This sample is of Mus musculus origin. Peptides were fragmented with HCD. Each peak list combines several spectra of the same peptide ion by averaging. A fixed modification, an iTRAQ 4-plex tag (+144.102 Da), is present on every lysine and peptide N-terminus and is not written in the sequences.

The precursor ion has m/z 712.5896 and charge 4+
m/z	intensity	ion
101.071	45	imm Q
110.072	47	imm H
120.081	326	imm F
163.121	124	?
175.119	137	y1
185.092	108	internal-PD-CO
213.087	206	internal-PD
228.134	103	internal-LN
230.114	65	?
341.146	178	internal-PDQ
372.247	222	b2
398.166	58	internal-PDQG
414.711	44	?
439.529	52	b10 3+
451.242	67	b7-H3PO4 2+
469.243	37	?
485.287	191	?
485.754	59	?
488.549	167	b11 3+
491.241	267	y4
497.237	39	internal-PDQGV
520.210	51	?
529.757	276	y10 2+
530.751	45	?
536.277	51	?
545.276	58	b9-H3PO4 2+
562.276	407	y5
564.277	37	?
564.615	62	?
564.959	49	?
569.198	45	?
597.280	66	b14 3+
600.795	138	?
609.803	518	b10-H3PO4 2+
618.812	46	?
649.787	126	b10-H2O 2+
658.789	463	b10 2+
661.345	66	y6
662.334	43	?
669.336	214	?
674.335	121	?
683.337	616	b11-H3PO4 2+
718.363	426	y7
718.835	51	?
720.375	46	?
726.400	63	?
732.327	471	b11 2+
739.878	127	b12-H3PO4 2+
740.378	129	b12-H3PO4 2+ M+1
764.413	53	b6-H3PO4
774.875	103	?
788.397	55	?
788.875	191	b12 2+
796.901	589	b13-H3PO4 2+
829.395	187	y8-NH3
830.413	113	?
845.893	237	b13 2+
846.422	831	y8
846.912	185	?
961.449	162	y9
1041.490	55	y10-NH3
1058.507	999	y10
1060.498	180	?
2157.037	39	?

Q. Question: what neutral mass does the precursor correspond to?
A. Using (m/z − 1.00728) × 4, the mass is 2846.329 Da.

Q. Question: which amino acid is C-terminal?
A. Arginine, i.e. R.

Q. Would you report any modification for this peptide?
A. Yes, the following: phosphorylation on S5.

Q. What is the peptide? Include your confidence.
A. ARPPS[+79.9663]EHSTEFLNVPDQGVAGMQR
Assignment confidence: probable

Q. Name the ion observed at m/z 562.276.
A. The annotation at m/z 562.276 is y5, which stands for the last 5 residues (AGMQR), charge 1+.

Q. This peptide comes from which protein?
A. Unconventional myosin-If (Myo1f, P70248), residues 999 to 1022.

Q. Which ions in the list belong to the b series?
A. b2, b10, b11, b12, b13 and b14.

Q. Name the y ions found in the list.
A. y1, y4, y5, y6, y7, y8, y9 and y10.